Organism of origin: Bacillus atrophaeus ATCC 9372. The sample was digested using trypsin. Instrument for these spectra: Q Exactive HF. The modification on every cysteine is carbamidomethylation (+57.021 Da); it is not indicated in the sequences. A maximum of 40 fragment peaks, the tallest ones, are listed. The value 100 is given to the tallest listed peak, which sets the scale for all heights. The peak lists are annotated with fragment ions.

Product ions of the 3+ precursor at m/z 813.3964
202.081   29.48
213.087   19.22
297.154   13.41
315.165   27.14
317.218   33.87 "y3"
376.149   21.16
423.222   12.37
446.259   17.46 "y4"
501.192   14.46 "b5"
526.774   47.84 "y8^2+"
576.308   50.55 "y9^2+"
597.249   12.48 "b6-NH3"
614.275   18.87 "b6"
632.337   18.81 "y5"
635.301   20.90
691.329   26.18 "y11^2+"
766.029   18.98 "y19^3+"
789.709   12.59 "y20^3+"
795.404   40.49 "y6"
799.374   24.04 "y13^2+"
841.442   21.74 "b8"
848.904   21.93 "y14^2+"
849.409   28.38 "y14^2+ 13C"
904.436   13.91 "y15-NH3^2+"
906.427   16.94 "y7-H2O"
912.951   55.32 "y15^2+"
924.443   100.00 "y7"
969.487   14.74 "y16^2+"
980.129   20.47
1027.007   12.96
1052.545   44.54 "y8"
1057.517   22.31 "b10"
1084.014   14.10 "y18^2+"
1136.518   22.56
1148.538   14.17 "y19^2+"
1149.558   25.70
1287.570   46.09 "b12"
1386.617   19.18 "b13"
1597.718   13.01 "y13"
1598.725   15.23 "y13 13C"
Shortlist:
1. AAEDNIKVTDDDVKEYWEGLK (prob. 0.99)
Modified residues: none
Formula: C107H164N26O39
Calculated mass: 2437.1649 Da
Precursor mass error: +1.0 ppm
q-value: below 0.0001
Protein: Foldase protein PrsA (prsA, A0ABM5LUI5)
Taxon: Bacillus atrophaeus
Order taken from the database: D4-N5, T9-D10, G19-K21